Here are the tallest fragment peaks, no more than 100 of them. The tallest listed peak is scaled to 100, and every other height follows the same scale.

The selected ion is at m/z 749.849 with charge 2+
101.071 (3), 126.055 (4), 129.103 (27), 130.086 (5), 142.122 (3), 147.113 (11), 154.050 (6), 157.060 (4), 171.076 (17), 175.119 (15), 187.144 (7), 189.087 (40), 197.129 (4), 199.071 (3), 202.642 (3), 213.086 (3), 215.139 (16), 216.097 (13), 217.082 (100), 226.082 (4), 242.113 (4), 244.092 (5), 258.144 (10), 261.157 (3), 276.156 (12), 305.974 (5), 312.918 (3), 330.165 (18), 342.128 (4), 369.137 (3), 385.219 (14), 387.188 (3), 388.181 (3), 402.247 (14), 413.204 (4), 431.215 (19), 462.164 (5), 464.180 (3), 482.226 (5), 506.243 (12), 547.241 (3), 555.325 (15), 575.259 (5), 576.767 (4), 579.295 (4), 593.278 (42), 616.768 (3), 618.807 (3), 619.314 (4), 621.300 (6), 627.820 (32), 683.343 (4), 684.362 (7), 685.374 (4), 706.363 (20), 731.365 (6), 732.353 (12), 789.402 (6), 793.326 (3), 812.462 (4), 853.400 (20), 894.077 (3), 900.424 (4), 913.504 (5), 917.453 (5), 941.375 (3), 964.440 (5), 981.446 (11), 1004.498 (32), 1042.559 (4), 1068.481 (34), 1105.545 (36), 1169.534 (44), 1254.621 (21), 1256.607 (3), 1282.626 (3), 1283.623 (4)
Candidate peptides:
1. SEITSQM[Oxidation]ISTEEK 0.99
PTMs: oxidation on M7
Calculated monoisotopic mass: 1497.6869 Da
Explained intensity: 64%
Backbone bonds with an ion: 10 of 12
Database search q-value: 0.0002
Measured neutral mass: 1497.683 Da
Identified fragments: 101.071 (immonium Q), 129.103 (y1-H2O), 130.086 (y1-NH3), 147.113 (y1), 187.144 (int(IT-CO)), 189.087 (a2), 197.129 (int(IT-H2O)), 199.071 (b2-H2O), 215.139 (int(IT)), 216.097 (int(SQ)), 217.082 (b2), 258.144 (y2-H2O), 276.156 (y2), 330.165 (b3), 387.188 (y3-H2O), 413.204 (b4-H2O), 431.215 (b4), 464.180 (int(TSQM[Oxidation])), 482.226 (y8-H2O++), 506.243 (y4), 575.259 (y5-H2O), 576.767 (y10-NH3++), 593.278 (y5), 706.363 (y6), 789.402 (y7-CH4SO), 853.400 (y7), 917.453 (y8-CH4SO), 964.440 (y8-NH3), 981.446 (y8), 1068.481 (y9), 1105.545 (y10-CH4SO), 1169.534 (y10), 1282.626 (y11), 1283.623 (y11 isotope)

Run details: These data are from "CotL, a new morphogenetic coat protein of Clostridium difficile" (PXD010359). Sample species: Clostridioides difficile 630. Conditions of this sample: strain: 630; material: spores; extract: total spore proteins, urea 8 M. Enzyme: trypsin. Measured on Q Exactive HF (HCD).